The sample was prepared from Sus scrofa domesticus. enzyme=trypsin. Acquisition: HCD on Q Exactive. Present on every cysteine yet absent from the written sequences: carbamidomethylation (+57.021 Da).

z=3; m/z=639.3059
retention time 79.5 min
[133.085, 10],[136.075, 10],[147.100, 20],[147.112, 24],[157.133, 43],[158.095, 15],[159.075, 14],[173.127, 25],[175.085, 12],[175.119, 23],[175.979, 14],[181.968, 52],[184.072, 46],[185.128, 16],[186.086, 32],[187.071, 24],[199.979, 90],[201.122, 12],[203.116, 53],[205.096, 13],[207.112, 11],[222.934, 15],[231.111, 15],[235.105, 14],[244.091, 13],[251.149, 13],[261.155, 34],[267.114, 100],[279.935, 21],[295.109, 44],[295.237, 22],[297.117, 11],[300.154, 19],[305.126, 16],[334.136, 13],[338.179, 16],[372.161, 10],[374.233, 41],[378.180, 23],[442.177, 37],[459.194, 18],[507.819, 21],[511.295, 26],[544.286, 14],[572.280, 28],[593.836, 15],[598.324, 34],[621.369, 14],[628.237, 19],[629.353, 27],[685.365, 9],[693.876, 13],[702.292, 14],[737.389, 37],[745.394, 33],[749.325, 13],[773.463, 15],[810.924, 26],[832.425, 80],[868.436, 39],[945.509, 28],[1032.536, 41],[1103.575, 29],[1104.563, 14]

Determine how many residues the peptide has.
It contains 17 residues.

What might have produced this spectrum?
M(+15.99)FFGEGQASLSFSHLNK
Conf.: secure
Other candidates: none in contention

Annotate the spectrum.
147.112 = y1 | 231.111 = b2-CH4SO | 244.091 = internal-GEG | 261.155 = y2 | 267.114 = a2 | 295.109 = b2 | 334.136 = internal-FGE | 338.179 = internal-SHL | 372.161 = internal-FSH | 374.233 = y3 | 378.180 = b3-CH4SO | 442.177 = b3 | 459.194 = internal-SFSH | 511.295 = y4 | 598.324 = y5 | 628.237 = b5 | 745.394 = y6 | 749.325 = b7-CH4SO | 832.425 = y7 | 945.509 = y8 | 1032.536 = y9 | 1103.575 = y10